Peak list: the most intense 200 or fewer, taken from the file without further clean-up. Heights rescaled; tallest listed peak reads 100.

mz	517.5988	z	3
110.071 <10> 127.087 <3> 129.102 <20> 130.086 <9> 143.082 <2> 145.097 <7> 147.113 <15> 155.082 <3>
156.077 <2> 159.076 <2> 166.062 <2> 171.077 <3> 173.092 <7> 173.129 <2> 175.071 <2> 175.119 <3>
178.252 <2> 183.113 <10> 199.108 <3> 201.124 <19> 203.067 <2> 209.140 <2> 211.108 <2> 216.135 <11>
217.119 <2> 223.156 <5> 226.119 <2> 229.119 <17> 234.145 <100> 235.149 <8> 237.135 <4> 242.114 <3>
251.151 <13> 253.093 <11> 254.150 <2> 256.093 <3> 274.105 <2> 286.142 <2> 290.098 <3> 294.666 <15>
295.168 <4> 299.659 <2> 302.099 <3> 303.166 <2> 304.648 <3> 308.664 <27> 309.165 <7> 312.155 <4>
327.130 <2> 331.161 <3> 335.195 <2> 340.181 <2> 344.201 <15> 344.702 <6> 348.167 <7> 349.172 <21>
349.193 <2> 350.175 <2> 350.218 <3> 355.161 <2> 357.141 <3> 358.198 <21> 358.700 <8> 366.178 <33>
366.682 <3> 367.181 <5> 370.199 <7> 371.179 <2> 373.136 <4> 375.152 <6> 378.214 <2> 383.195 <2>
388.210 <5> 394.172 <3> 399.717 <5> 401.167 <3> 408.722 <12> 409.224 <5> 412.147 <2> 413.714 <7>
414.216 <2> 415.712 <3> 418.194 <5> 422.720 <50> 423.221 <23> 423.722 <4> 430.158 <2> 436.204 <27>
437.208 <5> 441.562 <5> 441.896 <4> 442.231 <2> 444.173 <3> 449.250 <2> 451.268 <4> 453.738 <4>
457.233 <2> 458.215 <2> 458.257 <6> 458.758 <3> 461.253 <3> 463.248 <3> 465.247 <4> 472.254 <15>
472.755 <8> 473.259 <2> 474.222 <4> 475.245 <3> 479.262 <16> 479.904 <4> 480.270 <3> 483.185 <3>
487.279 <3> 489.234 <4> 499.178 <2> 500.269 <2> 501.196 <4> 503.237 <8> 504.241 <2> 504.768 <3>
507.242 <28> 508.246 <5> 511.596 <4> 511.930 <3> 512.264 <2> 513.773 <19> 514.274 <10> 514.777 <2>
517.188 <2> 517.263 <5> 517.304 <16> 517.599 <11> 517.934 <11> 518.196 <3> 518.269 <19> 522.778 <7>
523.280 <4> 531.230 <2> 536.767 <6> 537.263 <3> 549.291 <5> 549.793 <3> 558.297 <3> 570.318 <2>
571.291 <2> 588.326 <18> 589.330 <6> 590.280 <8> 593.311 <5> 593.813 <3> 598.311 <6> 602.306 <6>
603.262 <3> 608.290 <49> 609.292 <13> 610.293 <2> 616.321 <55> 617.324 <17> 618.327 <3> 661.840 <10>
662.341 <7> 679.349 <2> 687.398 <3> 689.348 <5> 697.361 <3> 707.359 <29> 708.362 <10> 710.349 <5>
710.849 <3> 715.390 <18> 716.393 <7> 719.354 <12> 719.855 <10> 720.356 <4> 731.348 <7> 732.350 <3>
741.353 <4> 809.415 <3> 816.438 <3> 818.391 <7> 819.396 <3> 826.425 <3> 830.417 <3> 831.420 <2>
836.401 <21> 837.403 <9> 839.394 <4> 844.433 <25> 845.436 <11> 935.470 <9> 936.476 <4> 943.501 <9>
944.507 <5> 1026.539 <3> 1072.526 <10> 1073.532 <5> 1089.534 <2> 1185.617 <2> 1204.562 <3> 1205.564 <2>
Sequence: LDHLHVEVTASN[Deamidated]SK
How sure: 0.99
Elemental formula: C66H107N19O24 | Mass error: +0.6 ppm | Bond coverage: 13 of 13 | Observed mass: 1549.775 Da
Matched peaks: 110.07 [H immonium]; 129.10 [y1-H2O]; 130.09 [y1-NH3]; 145.10 [internal TA-CO]; 147.11 [y1]; 155.08 [internal TA-H2O]; 159.08 [internal AS]; 173.09 [internal TA]; 175.07 [internal SN[Deamidated]-CO]; 201.12 [a2]; 203.07 [internal SN[Deamidated]]; 209.14 [internal HV-CO]; 211.11 [b2-H2O]; 216.14 [y2-H2O]; 217.12 [y2-NH3]; 223.16 [internal HL-CO]; 229.12 [b2]; 234.15 [y2]; 235.15 [y2 iso1]; 237.14 [internal HV]; 251.15 [internal HL]; 253.09 [internal DH]; 256.09 [internal ASN[Deamidated]-H2O]; 274.11 [internal ASN[Deamidated]]; 290.10 [internal SN[Deamidated]S]; 299.66 [b5-H2O++]; 304.65 [y6++]; 308.66 [b5++]; 309.17 [b5++ iso1]; 331.16 [y3-H2O]; 348.17 [b3-H2O]; 349.17 [y3]; 349.19 [b6-H2O++]; 350.18 [y3 iso1]; 350.22 [internal LHV]; 358.20 [b6++]; 358.70 [b6++ iso1]; 366.18 [b3]; 367.18 [b3 iso1]; 375.15 [internal TASN[Deamidated]]; 388.21 [internal HLH]; 413.71 [b7-H2O++]; 414.22 [b7-H2O++ iso1]; 418.19 [y4-H2O]; 422.72 [b7++]; 423.22 [b7++ iso1]; 423.72 [b7++ iso2]; 436.20 [y4]; 437.21 [y4 iso1]; 441.56 [y12+++]; 441.90 [y12+++ iso1]; 442.23 [y12+++ iso2]; 451.27 [a4]; 461.25 [b4-H2O]; 463.25 [b8-H2O++]; 465.25 [internal HVEV]; 472.25 [b8++]; 472.76 [b8++ iso1]; 473.26 [b8++ iso2]; 479.26 [b4]; 479.90 [y13+++]; 480.27 [b4 iso1]; 487.28 [internal HLHV]; 489.23 [y5-H2O]; 503.24 [internal DHLH]; 504.24 [internal DHLH iso1]; 507.24 [y5]; 508.25 [y5 iso1]; 511.60 [precursor-H2O+++]; 511.93 [precursor-H2O+++ iso1]; 512.26 [precursor-H2O+++ iso2]; 513.77 [b9-H2O++]; 514.27 [b9-H2O++ iso1]; 514.78 [b9-H2O++ iso2]; 517.60 [precursor+++]; 517.93 [precursor+++ iso1]; 518.27 [precursor+++ iso2]; 522.78 [b9++]; 523.28 [b9++ iso1]; 536.77 [y10++]; 549.29 [b10-H2O++]; 549.79 [b10-H2O++ iso1]; 558.30 [b10++]; 588.33 [a5]; 589.33 [a5 iso1]; 590.28 [y6-H2O]; 593.31 [y11++]; 593.81 [y11++ iso1]; 598.31 [b5-H2O]; 608.29 [y6]; 609.29 [y6 iso1]; 610.29 [y6 iso2]; 616.32 [b5]; 617.32 [b5 iso1]; 618.33 [b5 iso2]; 661.84 [y12++]; 662.34 [y12++ iso1]; 687.40 [a6]; 689.35 [y7-H2O]; 707.36 [y7]; 708.36 [y7 iso1]; 710.35 [y13-H2O++]; 710.85 [y13-H2O++ iso1]; 715.39 [b6]; 716.39 [b6 iso1]; 719.35 [y13++]; 719.86 [y13++ iso1]; 720.36 [y13++ iso2]; 816.44 [a7]; 818.39 [y8-H2O]; 819.40 [y8-H2O iso1]; 826.43 [b7-H2O]; 836.40 [y8]; 837.40 [y8 iso1]; 844.43 [b7]; 845.44 [b7 iso1]; 935.47 [y9]; 936.48 [y9 iso1]; 943.50 [b8]; 944.51 [b8 iso1]; 1026.54 [b9-H2O]; 1072.53 [y10]; 1073.53 [y10 iso1]; 1185.62 [y11]

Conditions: Taxonomy: Homo sapiens. Sample details: material: intervertebral disc; extract: 4M guanidine hydrochloride extract, tryptic peptides; fraction: high pH reversed-phase fraction 2. The sample was digested using trypsin. Instrument: Orbitrap Fusion Lumos; fragmentation: HCD.